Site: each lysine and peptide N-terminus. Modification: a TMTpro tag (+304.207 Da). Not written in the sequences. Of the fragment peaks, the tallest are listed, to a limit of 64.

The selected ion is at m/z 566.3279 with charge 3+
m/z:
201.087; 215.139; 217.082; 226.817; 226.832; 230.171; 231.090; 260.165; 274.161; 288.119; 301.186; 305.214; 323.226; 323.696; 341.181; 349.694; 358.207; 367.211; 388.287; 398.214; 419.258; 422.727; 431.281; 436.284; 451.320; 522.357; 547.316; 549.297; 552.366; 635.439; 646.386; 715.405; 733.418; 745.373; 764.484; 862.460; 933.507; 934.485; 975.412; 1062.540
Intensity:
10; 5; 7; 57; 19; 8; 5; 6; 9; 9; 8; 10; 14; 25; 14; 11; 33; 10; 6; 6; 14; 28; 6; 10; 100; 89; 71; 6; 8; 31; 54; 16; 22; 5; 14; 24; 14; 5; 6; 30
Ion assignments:
m/z 201.087: internal EA
m/z 217.082: internal SE
m/z 288.119: internal SEA
m/z 305.214: cleaved tag
m/z 419.258: b1+
m/z 451.320: y1+
m/z 522.357: y2+
m/z 547.316: b2+
m/z 635.439: y3+
m/z 646.386: b3+
m/z 715.405: b4-H2O+
m/z 733.418: b4+
m/z 764.484: y4+
m/z 862.460: b5+
m/z 1062.540: b7+
Likeliest peptide: NQVSEAELAK (confidence 99%)
Chemical formula: C61[13C]14H127N15[15N]4O24; Explained intensity: 61%; Backbone bonds with an ion: 9 of 9; Organism: Bdellovibrio bacteriovorus; Observed mass: 1695.962 Da

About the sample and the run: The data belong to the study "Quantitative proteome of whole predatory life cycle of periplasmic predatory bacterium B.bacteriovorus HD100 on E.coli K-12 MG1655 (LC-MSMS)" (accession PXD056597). The sample was prepared from Bdellovibrio bacteriovorus HD100. The sample: strain: HD100 and K-12 MG1655; material: cell pellet; genotype: wild type; medium: Ca/HEPES buffer. The proteins underwent trypsin digestion. Tandem mass spectra were obtained on Orbitrap Fusion Lumos.